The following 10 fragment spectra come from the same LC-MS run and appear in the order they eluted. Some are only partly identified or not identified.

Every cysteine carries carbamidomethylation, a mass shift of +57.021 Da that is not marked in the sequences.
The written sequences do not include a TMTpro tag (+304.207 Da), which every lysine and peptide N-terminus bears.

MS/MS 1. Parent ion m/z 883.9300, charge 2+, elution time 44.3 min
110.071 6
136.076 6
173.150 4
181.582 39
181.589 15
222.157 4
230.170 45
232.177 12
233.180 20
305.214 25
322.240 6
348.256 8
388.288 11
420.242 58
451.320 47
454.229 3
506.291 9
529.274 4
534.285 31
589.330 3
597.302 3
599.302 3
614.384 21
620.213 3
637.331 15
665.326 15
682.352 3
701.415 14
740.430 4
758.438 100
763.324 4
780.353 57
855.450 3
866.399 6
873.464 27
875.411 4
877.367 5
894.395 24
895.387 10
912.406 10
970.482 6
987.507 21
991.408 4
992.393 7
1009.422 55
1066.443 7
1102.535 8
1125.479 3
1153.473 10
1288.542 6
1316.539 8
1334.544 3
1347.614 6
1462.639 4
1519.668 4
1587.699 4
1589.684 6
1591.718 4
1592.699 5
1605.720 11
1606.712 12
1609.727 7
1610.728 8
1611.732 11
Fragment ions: 451.32 (y1 +K); 614.38 (y2 +Y); 701.42 (y3 +S); 758.44 (y4 +G); 873.46 (y5 +N(deam)); 987.51 (y6 +N); 1102.54 (y7 +D); 1347.61 (y9 +NM); 420.24 (b1 +D); 534.29 (b2 +N); 665.33 (b3 +M); 780.35 (b4 +D); 894.40 (b5 +N); 1009.42 (b6 +N(deam)); 1066.44 (b7 +G); 1153.47 (b8 +S); 1316.54 (b9 +Y); 740.43 (y4-18); 855.45 (y5-18); 970.48 (y6-17); 763.32 (b4-17); 877.37 (b5-17); 991.41 (b6-18); 992.39 (b6-17); 506.29 (a2); 637.33 (a3); 866.40 (a5); 1125.48 (a8); 1288.54 (a9); 875.41 (prec-17^2+); 136.08 (imm Y); 305.21 (intact tag)
Proposed sequence: DNMDNN(deam)GSYK (confidence 99%)
Mods: deamidation on N6; Neutral mass: 1765.845 Da; Order not fixed by the main ion series: none

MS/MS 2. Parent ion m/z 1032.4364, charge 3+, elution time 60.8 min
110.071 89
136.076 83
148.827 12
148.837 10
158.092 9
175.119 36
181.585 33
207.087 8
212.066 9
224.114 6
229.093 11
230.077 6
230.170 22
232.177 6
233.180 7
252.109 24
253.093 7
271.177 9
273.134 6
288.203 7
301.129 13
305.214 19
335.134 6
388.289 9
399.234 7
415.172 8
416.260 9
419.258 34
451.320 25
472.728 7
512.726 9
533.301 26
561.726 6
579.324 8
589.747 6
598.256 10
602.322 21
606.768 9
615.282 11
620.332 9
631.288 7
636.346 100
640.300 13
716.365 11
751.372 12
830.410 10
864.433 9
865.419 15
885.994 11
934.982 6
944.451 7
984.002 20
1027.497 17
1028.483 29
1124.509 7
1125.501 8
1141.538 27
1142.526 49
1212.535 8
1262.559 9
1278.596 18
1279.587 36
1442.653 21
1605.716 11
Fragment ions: 175.12 (y1 +R); 288.20 (y2 +I); 416.26 (y3 +Q); 579.32 (y4 +Y); 636.35 (y5 +G); 751.37 (y6 +N(deam)); 865.42 (y7 +N); 1028.48 (y8 +Y); 1142.53 (y9 +N); 1279.59 (y10 +H); 640.30 (y10^2+); 1442.65 (y11 +Y); 1605.72 (y12 +Y); 419.26 (b1 +N); 533.30 (b2 +N); 620.33 (b3 +S); 158.09 (y1-17); 271.18 (y2-17); 399.23 (y3-17); 1125.50 (y9-17); 1262.56 (y10-17); 602.32 (b3-18); 716.37 (b4-18); 830.41 (b5-18); 944.45 (b6-18); 224.11 (internal-HN-28); 229.09 (internal-NN); 230.08 (internal-NN(deam)); 252.11 (internal-HN); 273.13 (internal-YH-28); 301.13 (internal-YH); 415.17 (internal-YHN); 110.07 (imm H); 136.08 (imm Y); 305.21 (intact tag)
Proposed sequence: NNSNNNNNGY(ph)YYHNYNN(deam)GYQIR (confidence 90%)
Mods: phosphorylation on Y10 and deamidation on N17; Neutral mass: 3094.287 Da; Order not fixed by the main ion series: N4-Y10

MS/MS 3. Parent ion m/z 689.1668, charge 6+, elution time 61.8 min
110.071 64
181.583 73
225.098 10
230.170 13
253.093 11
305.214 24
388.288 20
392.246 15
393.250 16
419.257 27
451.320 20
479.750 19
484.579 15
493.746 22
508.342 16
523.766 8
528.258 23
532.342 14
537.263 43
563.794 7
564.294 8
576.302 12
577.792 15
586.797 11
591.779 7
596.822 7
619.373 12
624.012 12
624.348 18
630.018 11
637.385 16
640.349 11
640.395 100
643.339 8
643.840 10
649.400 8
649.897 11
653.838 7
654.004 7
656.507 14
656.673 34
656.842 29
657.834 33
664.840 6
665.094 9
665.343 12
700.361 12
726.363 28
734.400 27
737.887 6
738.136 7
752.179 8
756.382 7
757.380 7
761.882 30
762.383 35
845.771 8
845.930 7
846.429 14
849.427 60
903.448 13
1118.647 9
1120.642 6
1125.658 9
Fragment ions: 451.32 (y1 +K); 508.34 (y2 +G); 637.39 (y3 +E); 576.30 (y7^2+); 657.83 (y8^2+ +Y); 726.36 (y9^2+ +H); 484.58 (y9^3+); 761.88 (y10^2+ +A); 419.26 (b1 +N); 532.34 (b2 +I); 619.37 (b3 +S); 734.40 (b4 +D); 849.43 (b5 +D); 493.75 (b6^2+ +H); 537.26 (b7^2+ +S); 586.80 (b8^2+ +V); 643.34 (b9^2+ +L); 700.36 (b10^2+ +N); 757.38 (b11^2+ +N); 845.93 (y12-98^2+); 528.26 (b7-18^2+); 577.79 (b8-18^2+); 225.10 (internal-HS); 253.09 (internal-DH); 110.07 (imm H); 305.21 (intact tag); 643.84 (b9^2+ isotope); 762.38 (y10^2+ isotope); 846.43 (y12-98^2+ isotope)
Proposed sequence: NISDDHSVLNNNS(ph)KNS(ph)VAHYERNDEGK via the M+1 peak (confidence 85%); or NISDDHSVLNNNS(ph)KN(deam)S(ph)VAHYERNDEGK (confidence 5%)
Mods: phosphorylation on S13 and phosphorylation on S16; Neutral mass: 4128.957 Da (M+1 peak); Order not fixed by the main ion series: N12-V17, E21-D24

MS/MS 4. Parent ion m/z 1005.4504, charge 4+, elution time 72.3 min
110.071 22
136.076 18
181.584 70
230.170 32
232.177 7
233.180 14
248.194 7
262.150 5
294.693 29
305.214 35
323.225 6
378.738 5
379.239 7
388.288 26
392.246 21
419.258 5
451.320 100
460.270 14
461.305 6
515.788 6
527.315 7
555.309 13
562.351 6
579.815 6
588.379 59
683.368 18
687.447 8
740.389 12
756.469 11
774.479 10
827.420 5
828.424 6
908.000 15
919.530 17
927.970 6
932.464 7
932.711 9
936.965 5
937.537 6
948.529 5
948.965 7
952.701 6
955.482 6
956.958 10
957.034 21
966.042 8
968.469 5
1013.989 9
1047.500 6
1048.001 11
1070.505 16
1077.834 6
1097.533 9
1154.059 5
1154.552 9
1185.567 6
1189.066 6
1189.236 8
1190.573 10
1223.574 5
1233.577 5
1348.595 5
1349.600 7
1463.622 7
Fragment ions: 451.32 (y1 +K); 588.38 (y2 +H); 294.69 (y2^2+); 687.45 (y3 +V); 392.25 (b1 +S); 555.31 (b2 +Y); 683.37 (b3 +Q); 740.39 (b4 +G); 827.42 (b5 +S); 955.48 (b6 +Q); 1070.51 (b7 +D); 1233.58 (b8 +Y); 1348.60 (b9 +D); 1463.62 (b10 +D); 756.47 (y4-98); 378.74 (y4-98^2+); 919.53 (y5-98); 460.27 (y5-98^2+); 1047.50 (b13-98^2+); 1154.06 (b15-98^2+); 527.32 (a2); 562.35 (internal-KE); 828.42 (internal-KES(ph)V); 110.07 (imm H); 136.08 (imm Y); 305.21 (intact tag); 1048.00 (b13-98^2+ isotope); 1154.55 (b15-98^2+ isotope); 1349.60 (b9 isotope)
Proposed sequence: SYQGSQDYDDKES(ph)VNSSS(ph)QQYS(ph)VHK (confidence 35%); or SYQGSQDYDDKES(ph)VNS(ph)SSQQYS(ph)VHK (confidence 25%); or SYQGSQDYDDKES(ph)VNSS(ph)SQQYS(ph)VHK (confidence 25%); or none of these (confidence 15%)
Neutral mass: 4017.772 Da

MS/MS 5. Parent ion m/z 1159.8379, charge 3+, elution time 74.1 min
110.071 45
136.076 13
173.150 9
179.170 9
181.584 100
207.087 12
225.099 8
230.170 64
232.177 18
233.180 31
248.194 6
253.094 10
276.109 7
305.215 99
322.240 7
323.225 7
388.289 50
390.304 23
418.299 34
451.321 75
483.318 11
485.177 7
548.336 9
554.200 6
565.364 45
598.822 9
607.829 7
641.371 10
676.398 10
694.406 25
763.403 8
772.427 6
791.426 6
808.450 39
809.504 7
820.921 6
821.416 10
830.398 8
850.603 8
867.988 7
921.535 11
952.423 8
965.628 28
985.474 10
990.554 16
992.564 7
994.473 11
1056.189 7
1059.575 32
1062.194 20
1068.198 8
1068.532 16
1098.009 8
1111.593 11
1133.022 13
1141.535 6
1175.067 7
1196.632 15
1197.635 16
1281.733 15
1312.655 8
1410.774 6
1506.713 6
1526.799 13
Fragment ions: 451.32 (y1 +K); 565.36 (y2 +N); 694.41 (y3 +E); 808.45 (y4 +N); 921.54 (y5 +I); 418.30 (b1 +I); 850.60 (b2 +K); 965.63 (b3 +D); 483.32 (b3^2+); 1281.73 (b6 +SND); 641.37 (b6^2+); 1410.77 (b7 +E); 763.40 (b8^2+ +D); 820.92 (b9^2+ +D); 548.34 (y2-17); 676.40 (y3-18); 791.43 (y4-17); 990.55 (y6-98); 994.47 (b12-98^2+); 390.30 (a1); 110.07 (imm H); 136.08 (imm Y); 305.22 (intact tag); 821.42 (b9^2+ isotope)
Proposed sequence: IKDSNDEDDS(ph)YDHS(ph)S(ph)INENK (confidence 65%); or IKDSNDEDDS(ph)Y(ph)DHSS(ph)INENK (confidence 20%); or IKDSNDEDDSY(ph)DHS(ph)S(ph)INENK (confidence 5%)
Neutral mass: 3476.492 Da

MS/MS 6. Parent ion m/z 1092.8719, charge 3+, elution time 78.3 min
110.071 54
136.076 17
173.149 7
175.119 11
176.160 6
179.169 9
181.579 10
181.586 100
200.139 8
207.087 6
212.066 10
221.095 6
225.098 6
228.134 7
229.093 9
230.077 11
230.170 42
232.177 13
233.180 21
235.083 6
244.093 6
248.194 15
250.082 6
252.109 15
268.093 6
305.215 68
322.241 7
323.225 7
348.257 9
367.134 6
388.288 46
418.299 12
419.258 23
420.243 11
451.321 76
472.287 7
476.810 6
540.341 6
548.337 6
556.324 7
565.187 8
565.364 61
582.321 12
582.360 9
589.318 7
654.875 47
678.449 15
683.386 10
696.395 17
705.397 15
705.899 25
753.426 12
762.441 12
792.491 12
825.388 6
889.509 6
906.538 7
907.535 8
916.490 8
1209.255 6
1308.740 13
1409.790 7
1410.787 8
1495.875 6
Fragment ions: 451.32 (y1 +K); 565.36 (y2 +N); 678.45 (y3 +I); 792.49 (y4 +N); 906.54 (y5 +N); 540.34 (b4^2+); 1308.74 (b6 +ND); 654.88 (b6^2+); 1409.79 (b7 +T); 705.40 (b7^2+); 548.34 (y2-17); 889.51 (y5-17); 696.40 (b7-18^2+); 753.43 (b8-17^2+); 305.22 (intact tag); 705.90 (b7^2+ isotope); 907.54 (y5 isotope); 1410.79 (b7 isotope)
Proposed sequence: KNEVNDTIPS(ph)TS(ph)EGENNINK via the M+1 peak (confidence 35%); or KNEVNDTIPS(ph)T(ph)SEGENNINK via the M+1 peak (confidence 25%); or KNEVNDTIPST(ph)S(ph)EGENNINK via the M+1 peak (confidence 20%); or none of these (confidence 20%)
Neutral mass: 3275.594 Da (M+1 peak)

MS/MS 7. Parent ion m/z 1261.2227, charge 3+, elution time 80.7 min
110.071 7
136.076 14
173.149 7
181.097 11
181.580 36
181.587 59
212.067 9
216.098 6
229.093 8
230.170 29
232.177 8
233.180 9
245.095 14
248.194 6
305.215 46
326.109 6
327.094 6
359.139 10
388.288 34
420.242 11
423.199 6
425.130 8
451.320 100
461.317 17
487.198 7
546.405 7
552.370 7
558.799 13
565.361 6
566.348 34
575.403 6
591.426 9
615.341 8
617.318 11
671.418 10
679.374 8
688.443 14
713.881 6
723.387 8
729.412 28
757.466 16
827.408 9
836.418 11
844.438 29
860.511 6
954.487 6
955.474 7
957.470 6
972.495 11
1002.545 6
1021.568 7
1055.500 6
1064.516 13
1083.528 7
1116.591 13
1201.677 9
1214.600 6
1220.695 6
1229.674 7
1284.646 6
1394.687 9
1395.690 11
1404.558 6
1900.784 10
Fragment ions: 451.32 (y1 +K); 566.35 (y2 +D); 729.41 (y3 +Y); 844.44 (y4 +D); 972.50 (y5 +Q); 1214.60 (y7 +NQ); 461.32 (b1 +R); 688.44 (b3 +IN); 827.41 (y4-17); 954.49 (y5-18); 955.47 (y5-17); 1083.53 (y6-17); 1394.69 (y9-64); 671.42 (b3-17); 757.47 (b4-98); 1002.55 (b6-98); 1116.59 (b7-98); 558.80 (b7-98^2+); 1229.67 (b8-98); 615.34 (b8-98^2+); 679.37 (b9-98^2+); 1055.50 (b15-98^2+); 546.41 (a2); 229.09 (internal-NN); 245.10 (internal-PM(ox)); 359.14 (internal-PM(ox)N); 487.20 (internal-PM(ox)NQ); 136.08 (imm Y); 305.22 (intact tag); 1395.69 (y9-64 isotope)
Proposed sequence: RINS(ph)MNNLQS(ph)EDLNNDPM(ox)NQQDYDK via the M+1 peak (confidence 95%)
Mods: phosphorylation on S4, phosphorylation on S10 and oxidation on M18; Neutral mass: 3780.646 Da (M+1 peak); Order not fixed by the main ion series: I2-N3, S4-M18, N19-Q20

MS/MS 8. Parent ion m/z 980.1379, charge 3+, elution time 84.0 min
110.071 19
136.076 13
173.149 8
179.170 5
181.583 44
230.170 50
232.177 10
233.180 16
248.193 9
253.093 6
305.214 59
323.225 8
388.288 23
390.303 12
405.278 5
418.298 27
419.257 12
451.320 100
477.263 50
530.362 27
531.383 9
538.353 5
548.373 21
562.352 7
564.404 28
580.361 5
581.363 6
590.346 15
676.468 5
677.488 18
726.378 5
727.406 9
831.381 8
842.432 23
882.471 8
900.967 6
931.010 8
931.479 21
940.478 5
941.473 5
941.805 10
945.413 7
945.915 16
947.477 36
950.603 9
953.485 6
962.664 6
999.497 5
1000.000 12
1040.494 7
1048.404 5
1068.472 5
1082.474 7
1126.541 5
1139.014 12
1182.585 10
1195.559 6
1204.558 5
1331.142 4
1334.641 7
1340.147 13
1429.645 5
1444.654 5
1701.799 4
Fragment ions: 451.32 (y1 +K); 564.40 (y2 +L); 677.49 (y3 +L); 950.60 (y5 +CI); 477.26 (b2 +GD); 590.35 (b3 +I); 727.41 (b4 +H); 842.43 (b5 +D); 999.50 (y14-98^2+); 1040.49 (b7-98); 945.41 (b14-98^2+); 562.35 (a3); 110.07 (imm H); 305.21 (intact tag); 945.92 (b14-98^2+ isotope); 1000.00 (y14-98^2+ isotope)
Proposed sequence: GDIHDES(ph)FSRDDNDCILLK via the M+1 peak (confidence 65%); or GDIHDESFS(ph)RDDNDCILLK via the M+1 peak (confidence 30%); or GDIHDES(ph)FSRDDN(deam)DCILLK (confidence 5%)
Neutral mass: 2937.392 Da (M+1 peak)

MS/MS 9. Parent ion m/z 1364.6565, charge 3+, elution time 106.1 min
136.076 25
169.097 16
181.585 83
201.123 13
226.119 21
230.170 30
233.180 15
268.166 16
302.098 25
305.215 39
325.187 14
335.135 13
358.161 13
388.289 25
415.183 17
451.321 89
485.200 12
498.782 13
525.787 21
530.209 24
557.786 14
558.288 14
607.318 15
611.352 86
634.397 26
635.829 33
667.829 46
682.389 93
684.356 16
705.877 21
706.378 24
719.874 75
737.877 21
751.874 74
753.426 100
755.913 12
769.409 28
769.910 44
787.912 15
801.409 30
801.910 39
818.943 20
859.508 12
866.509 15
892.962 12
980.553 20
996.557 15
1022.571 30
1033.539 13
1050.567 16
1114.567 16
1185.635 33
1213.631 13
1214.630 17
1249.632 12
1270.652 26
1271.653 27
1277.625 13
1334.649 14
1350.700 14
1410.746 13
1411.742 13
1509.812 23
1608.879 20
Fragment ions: 451.32 (y1 +K); 611.35 (y2 +C); 682.39 (y3 +A); 753.43 (y4 +A); 866.51 (y5 +I); 980.55 (y6 +N); 1114.57 (b7); 557.79 (b7^2+); 1277.63 (b8 +Y); 1334.65 (b9 +G); 667.83 (b9^2+); 751.87 (b11^2+ +PA); 801.41 (b12^2+ +V); 1350.70 (y10-98); 1050.57 (b7-64); 1213.63 (b8-64); 1270.65 (b9-64); 634.40 (a3); 1249.63 (a8); 226.12 (internal-GPA); 268.17 (internal-PAV); 325.19 (internal-GPAV); 358.16 (internal-ELD); 415.18 (internal-GELD); 136.08 (imm Y); 305.22 (intact tag); 558.29 (b7^2+ isotope); 801.91 (b12^2+ isotope); 1214.63 (b8-64 isotope); 1271.65 (b9-64 isotope)
Proposed sequence: SRNAM(ox)AYYGPAVVTANGELDIEAS(ph)TENIAACK via the M+1 peak (confidence 50%); or SRNAM(ox)AYYGPAVVTANGELDIEAST(ph)ENIAACK via the M+1 peak (confidence 30%); or SRNAM(ox)AYYGPAVVT(ph)AN(deam)GELDIEASTENIAACK (confidence 10%)
Neutral mass: 4090.948 Da (M+1 peak)

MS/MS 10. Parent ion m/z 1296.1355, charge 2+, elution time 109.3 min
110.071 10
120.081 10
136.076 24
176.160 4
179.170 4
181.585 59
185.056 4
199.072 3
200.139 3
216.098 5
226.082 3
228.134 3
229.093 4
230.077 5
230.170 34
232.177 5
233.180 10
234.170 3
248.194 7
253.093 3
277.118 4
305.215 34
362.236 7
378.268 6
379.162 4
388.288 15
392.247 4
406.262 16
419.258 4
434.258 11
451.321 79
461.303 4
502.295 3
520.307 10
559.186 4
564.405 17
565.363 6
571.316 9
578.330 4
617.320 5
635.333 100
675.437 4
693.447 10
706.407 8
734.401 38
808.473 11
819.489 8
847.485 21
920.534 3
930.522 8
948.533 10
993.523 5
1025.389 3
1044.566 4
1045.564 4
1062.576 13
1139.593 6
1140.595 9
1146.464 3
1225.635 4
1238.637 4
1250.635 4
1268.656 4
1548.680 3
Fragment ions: 451.32 (y1 +K); 564.41 (y2 +I); 693.45 (y3 +E); 808.47 (y4 +D); 406.26 (b1 +T); 520.31 (b2 +N); 635.33 (b3 +D); 734.40 (b4 +V); 847.49 (b5 +L); 948.53 (b6 +T); 1062.58 (b7 +N); 1225.64 (b8 +Y); 675.44 (y3-18); 1139.59 (y7-98); 502.30 (b2-18); 617.32 (b3-18); 930.52 (b6-18); 1044.57 (b7-18); 378.27 (a1); 706.41 (a4); 819.49 (a5); 920.53 (a6); 216.10 (internal-TN); 230.08 (internal-ND); 379.16 (internal-TNY); 120.08 (imm F); 136.08 (imm Y); 305.22 (intact tag); 1045.56 (b7-18 isotope); 1140.60 (y7-98 isotope)
Proposed sequence: TNDVLTNYQFS(ph)DDEIK via the M+1 peak (confidence 99%)
Mods: phosphorylation on S11; Neutral mass: 2590.256 Da (M+1 peak); Order not fixed by the main ion series: Q9-D12

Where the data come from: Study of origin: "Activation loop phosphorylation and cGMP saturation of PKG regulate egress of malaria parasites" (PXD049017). Taxon: Plasmodium falciparum 3D7. Recorded for this sample: strain: 3D7; material: schizonts; treatment: compound 2 for 2 h then washout for 15 min; extract: phosphopeptides (SMOAC TiO2 and Fe-NTA), high pH reversed-phase fraction; tmt mix: PKG-GFP control, pkg T695A and pkg T695E lines (rapamycin treated), 3 biological x 2 technical replicates; fraction: 4. Protease: trypsin. Fragment spectra were generated by HCD and measured on Orbitrap Eclipse.